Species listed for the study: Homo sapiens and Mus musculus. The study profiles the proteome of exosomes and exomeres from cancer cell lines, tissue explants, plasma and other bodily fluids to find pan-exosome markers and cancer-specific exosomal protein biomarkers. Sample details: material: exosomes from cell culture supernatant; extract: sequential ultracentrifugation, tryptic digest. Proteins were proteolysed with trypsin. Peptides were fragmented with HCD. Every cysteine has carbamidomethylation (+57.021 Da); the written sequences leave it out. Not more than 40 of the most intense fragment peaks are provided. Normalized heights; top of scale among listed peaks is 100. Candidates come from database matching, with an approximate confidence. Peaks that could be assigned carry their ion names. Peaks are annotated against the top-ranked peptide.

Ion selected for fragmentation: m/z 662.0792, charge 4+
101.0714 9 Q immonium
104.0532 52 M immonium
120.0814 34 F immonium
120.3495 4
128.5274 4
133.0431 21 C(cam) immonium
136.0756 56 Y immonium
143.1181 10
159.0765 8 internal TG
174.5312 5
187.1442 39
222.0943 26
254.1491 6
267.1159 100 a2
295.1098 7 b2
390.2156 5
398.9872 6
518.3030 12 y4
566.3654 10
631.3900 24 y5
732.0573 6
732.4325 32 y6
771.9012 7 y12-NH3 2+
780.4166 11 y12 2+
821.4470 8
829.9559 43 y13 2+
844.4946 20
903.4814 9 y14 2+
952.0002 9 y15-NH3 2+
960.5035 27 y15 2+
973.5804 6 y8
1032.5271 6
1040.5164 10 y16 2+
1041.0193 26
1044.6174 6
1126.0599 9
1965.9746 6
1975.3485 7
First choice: MYTGLCNFVERWDQLTLSQRK
Probability correct: 99%
Next best: nothing close
Mods: only the fixed ones; Chemical formula: C116H181N33O34S2; Calculated monoisotopic mass: 2644.2890 Da; Precursor mass error: -0.5 ppm; Bond coverage: 10 of 20; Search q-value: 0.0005; Organism: Homo sapiens; Observed mass: 2644.288 Da; Residues whose order the peaks leave open: M1-Y2, T3-L5, E10-D13, Q14-L15, S18-K21